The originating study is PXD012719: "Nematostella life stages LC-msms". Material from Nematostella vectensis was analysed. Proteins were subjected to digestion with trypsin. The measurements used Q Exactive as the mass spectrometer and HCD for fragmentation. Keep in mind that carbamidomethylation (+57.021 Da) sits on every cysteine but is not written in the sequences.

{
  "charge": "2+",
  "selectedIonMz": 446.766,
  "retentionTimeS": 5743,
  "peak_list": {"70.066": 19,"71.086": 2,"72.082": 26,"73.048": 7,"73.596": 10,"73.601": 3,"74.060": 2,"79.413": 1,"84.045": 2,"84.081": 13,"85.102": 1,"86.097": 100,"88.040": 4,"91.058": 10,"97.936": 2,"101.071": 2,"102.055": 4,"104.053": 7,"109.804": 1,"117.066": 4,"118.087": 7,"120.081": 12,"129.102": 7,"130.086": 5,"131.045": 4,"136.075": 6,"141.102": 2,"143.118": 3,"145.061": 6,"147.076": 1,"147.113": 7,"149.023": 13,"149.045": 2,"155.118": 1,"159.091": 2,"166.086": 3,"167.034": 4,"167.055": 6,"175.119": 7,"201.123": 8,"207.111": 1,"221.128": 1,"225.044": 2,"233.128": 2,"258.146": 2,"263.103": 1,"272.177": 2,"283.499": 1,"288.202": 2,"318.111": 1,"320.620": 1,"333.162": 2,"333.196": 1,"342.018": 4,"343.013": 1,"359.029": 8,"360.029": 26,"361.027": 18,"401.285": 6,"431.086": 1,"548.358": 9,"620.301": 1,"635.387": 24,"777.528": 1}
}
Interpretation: SGLSFLLR
Probability correct: 99%
Elemental formula: C41H69N11O11
Theoretical neutral mass: 891.5178 Da
Intensity explained: 39%
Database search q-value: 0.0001
Precursor neutral mass: 891.517 Da
Assigned peaks:
175.119	y1
288.202	y2
401.285	y3
548.358	y4
635.387	y5
145.061	b2
258.146	b3
117.066	a2
86.097	immonium L/I
120.081	immonium F